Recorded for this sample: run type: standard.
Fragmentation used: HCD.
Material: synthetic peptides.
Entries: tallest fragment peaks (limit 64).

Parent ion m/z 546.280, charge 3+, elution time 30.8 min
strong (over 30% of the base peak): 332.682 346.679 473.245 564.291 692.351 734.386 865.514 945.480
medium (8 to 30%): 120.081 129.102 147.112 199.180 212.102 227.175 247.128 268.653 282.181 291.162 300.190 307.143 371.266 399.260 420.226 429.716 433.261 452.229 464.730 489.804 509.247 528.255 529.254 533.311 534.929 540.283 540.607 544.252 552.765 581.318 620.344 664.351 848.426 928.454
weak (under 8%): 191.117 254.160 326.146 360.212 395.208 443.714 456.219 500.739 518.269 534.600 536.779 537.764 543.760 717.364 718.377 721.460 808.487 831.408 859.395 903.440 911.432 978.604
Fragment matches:
y1 147.112
y2 307.143
y3 420.226
y4 533.311
y5 620.344
y6 734.386
y7 848.426
y8 945.480
y8++ 473.245
b2 254.160
b4 564.291
b5 692.351
b5++ 346.679
b6++ 395.208
b7 903.440
b7++ 452.229
b8++ 509.247
b9++ 552.765
y1-H2O 129.102
y6-NH3 717.364
y7-NH3 831.408
y8-NH3 928.454
y8-NH3++ 464.730
b7-NH3++ 443.714
b8-NH3++ 500.739
b9-H2O++ 543.760
b9-NH3++ 544.252
a5 664.351
p-NH3+++ 540.607
int LI-CO 199.180
int PN 212.102
int LI 227.175
int PNN 326.146
Imm-F 120.081
Ranked matches:
1. PRYFQPNNSLIC[+57.0215]K | 99%
PTMs: carbamidomethylation on C12
Monoisotopic mass: 1635.8191 Da
Precursor neutral mass: 1635.818 Da